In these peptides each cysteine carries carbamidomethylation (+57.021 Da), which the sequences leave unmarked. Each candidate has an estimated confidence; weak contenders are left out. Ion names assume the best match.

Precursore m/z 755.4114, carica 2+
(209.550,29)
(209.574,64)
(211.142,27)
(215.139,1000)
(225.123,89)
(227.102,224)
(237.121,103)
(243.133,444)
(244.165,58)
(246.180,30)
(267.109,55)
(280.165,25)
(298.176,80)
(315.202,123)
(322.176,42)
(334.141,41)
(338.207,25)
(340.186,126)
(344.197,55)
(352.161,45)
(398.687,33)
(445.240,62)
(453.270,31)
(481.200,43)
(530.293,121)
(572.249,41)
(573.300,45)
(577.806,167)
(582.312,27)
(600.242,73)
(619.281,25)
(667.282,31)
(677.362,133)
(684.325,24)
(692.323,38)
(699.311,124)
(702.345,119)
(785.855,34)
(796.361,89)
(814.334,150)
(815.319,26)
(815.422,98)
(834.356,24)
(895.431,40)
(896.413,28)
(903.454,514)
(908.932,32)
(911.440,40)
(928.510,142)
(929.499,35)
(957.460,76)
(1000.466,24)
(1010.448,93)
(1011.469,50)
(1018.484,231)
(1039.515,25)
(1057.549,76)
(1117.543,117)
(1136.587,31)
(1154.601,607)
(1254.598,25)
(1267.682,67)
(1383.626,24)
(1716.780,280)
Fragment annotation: y2 +PK = 244.165; y5 +GGS = 445.240; y6 +Q = 573.300; y7 +E = 702.345; y8 +L = 815.422; y9 +L = 928.510; y10 +E = 1057.549; y11 +P = 1154.601; y11^2 = 577.806; y12 +L = 1267.682; b2 +EI = 243.133; b4 +LP = 453.270; b5 +E = 582.312; y7-H2O = 684.325; y11-H2O = 1136.587; b2-H2O = 225.123; b3-H2O = 338.207; a2 = 215.139; internal-LP = 211.142; internal-PE = 227.102; internal-LPE-H2O = 322.176; internal-LPE = 340.186
Sequence: EILPELLEQGGSPK
Match confidence: 0.99
Next best: n/a
Elemental formula: C67H112N16O23
Monoisotopic mass: 1508.8086 Da
Explained intensity: 52%
Bond coverage: 9 of 13
Source protein: Aspartyl/glutamyl-tRNA(Asn/Gln) amidotransferase subunit B (gatB, B1XKN8)
Location: 410-423
Neutral mass: 1508.808 Da

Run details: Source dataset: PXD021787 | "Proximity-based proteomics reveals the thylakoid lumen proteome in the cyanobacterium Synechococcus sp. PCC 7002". Species listed for the study: Synechococcus sp. and Picosynechococcus sp. PCC 7002. In vivo biotin-phenol/H2O2 labelling, bead-beating lysis in RIPA buffer, streptavidin bead enrichment, on-bead trypsin digestion, STAGE-tip desalting; nanoLC on BEH C18 with a 160 min gradient, Q Exactive HF-X top-12 DDA; MaxQuant LFQ. Conditions of this sample: strain: PCC 7002; material: cells; medium: A+ medium, 37 °C, continuous light; treatment: biotin-phenol 2.5 mM 30 min then H2O2 10 mM 1 min (APEX2 labelling); extract: streptavidin enrichment of biotinylated proteins, on-bead trypsin digest. The peptides result from digestion with trypsin. Data were collected on Q Exactive HF-X. Multiply charged fragments may be listed at their singly charged m/z, since the data were charge-deconvoluted.